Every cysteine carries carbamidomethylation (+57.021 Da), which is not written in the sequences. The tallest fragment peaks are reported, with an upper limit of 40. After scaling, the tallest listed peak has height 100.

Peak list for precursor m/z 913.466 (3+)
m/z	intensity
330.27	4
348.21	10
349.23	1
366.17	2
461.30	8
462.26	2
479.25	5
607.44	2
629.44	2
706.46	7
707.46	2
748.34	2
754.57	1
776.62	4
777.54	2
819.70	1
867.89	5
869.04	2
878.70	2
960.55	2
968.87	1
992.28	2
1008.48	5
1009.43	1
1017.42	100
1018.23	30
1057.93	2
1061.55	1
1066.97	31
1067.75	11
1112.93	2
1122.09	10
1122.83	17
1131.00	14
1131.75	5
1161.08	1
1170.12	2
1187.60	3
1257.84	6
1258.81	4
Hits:
1. [+27.9949]-SYSLQVPSDILHLPVELHDFSWK: very low, 30%
2. S[+27.9949]YSLQVPSDILHLPVELHDFSWK: very low, 5%
3. SYS[+27.9949]LQVPSDILHLPVELHDFSWK: very low, 5%
4. another sequence or form: low, 60%
The peaks do not settle the modification site.
Assignments (best match): b(3)-H2O (348.21), b(4)-H2O (461.30), b(4)-H2O iso1 (462.26), b(4) (479.25), b(5) (607.44), y(10)++ (629.44), b(6) (706.46), b(6) iso1 (707.46), y(14)++ (867.89), y(17)++ (1017.42), y(18)++ (1066.97), y(19)++ (1131.00), y(20)++ (1187.60), y(10) (1257.84), y(10) iso1 (1258.81)

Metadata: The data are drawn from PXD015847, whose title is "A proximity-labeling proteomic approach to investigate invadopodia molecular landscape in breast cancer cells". Species sampled: Homo sapiens. Sample details: strain: MDA-MB-231; material: cells; extract: avidin pulldown of biotinylated proteins. Peptides were generated by digestion with trypsin. The data come from LTQ Orbitrap Velos. MS2 resolution: low (0.5 m/z tolerance).